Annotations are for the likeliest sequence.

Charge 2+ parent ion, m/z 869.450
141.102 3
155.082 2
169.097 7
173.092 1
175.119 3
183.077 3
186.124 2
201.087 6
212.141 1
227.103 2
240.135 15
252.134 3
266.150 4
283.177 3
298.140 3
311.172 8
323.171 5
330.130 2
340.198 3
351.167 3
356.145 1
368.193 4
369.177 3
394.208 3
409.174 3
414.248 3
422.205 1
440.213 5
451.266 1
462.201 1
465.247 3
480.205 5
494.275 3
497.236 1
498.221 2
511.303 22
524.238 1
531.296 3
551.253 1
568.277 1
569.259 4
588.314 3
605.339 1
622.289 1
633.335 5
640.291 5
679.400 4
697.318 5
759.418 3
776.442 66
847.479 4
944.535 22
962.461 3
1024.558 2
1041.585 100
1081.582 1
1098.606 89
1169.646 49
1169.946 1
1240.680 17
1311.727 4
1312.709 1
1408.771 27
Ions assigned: y1 +R 175.119; y4 +PAA 414.248; y5 +P 511.303; y8 +PPA 776.442; y9 +A 847.479; y10 +P 944.535; y11 +P 1041.585; y12 +G 1098.606; y13 +A 1169.646; y14 +A 1240.680; y15 +A 1311.727; y16 +P 1408.771; b2 +EA 201.087; b3 +E 330.130; b5 +PA 498.221; b6 +A 569.259; b7 +A 640.291; b8 +G 697.318; b11 +PPA 962.461; y5-NH3 494.275; y8-NH3 759.418; y11-NH3 1024.558; y12-NH3 1081.582; b2-H2O 183.077; b4-H2O 409.174; b5-H2O 480.205; b6-H2O 551.253; b7-H2O 622.289; a2 173.092; int PA-CO 141.102; int GP 155.082; int PA 169.097; int EP 227.103; int PAA 240.135; int GPP 252.134; int PPA 266.150; int AEP 298.140; int PAAA 311.172; int AGPP 323.171; int PAAAG 368.193; int AEPA 369.177; int PAAAGP 465.247; int PPAPPA 531.296
Proposed sequence: EAEPAAAGPPAPPAPPAAR (99%)
PTMs: none; Calculated monoisotopic mass: 1736.8846 Da; Backbone bonds with an ion: 13 of 18; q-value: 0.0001; Order not fixed by the main ion series: E1-A2, P12-A14, P16-A18

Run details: The study's record names Spodoptera frugiperda and Trichoplusia ni. The proteins underwent trypsin digestion. Note that fragments of known charge are reported as if singly charged.